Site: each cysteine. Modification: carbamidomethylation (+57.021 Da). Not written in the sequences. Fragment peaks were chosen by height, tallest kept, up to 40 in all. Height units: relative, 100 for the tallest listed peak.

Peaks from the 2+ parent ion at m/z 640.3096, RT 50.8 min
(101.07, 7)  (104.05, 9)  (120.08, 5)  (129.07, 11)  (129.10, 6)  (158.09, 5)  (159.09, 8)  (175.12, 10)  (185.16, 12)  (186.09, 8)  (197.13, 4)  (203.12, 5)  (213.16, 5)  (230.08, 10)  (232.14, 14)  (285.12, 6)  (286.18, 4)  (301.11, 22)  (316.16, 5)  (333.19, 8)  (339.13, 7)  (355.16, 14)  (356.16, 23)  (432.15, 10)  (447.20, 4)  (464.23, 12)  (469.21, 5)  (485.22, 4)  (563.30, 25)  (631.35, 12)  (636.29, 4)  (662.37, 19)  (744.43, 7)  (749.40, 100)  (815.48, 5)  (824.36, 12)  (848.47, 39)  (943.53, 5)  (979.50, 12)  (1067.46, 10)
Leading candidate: AGGDMVSVVMTGR
Assignment confidence: very high
Bond coverage: 11 of 12 | Precursor neutral mass: 1278.605 Da | Order taken from the database: A1-G2
Fragment ions: 101.07 a(2), 104.05 immonium M, 129.07 b(2), 158.09 a(3), 175.12 y(1), 186.09 b(3), 230.08 internal-GGD, 232.14 y(2), 286.18 internal-VSV, 301.11 b(4), 316.16 y(3)-NH3, 333.19 y(3), 432.15 b(5), 447.20 y(4)-NH3, 464.23 y(4), 563.30 y(5), 662.37 y(6), 749.40 y(7), 848.47 y(8), 979.50 y(9)

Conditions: Protein cleavage by trypsin. The measurements were made on Q Exactive.